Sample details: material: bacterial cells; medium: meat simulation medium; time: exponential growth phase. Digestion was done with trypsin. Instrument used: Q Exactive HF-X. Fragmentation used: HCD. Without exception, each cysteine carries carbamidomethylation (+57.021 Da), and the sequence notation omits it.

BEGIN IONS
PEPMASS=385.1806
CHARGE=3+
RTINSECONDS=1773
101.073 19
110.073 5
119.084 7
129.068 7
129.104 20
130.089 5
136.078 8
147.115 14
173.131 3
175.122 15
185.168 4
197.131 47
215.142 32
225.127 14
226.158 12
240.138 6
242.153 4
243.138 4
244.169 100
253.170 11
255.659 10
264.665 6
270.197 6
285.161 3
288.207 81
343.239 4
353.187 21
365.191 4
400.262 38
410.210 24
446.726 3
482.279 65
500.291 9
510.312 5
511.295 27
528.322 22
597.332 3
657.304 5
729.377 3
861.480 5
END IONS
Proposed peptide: TCYSNHFPK
Estimated probability: 0.98
Competing matches: n/a
Mods: only the fixed ones | Calculated monoisotopic mass: 1152.5022 Da | Mass error: +15.4 ppm | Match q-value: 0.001 | Cleavage: one end was not made by the enzyme | Residues whose order the peaks leave open: T1-C2, S4-F7
Explained peaks:
Imm-H: 110.073
y1-H2O: 129.104
y1-NH3: 130.089
Imm-Y: 136.078
y1: 147.115
y2-H2O: 226.158
y2: 244.169
y6^2: 365.191
y7^2: 446.726
y6: 729.377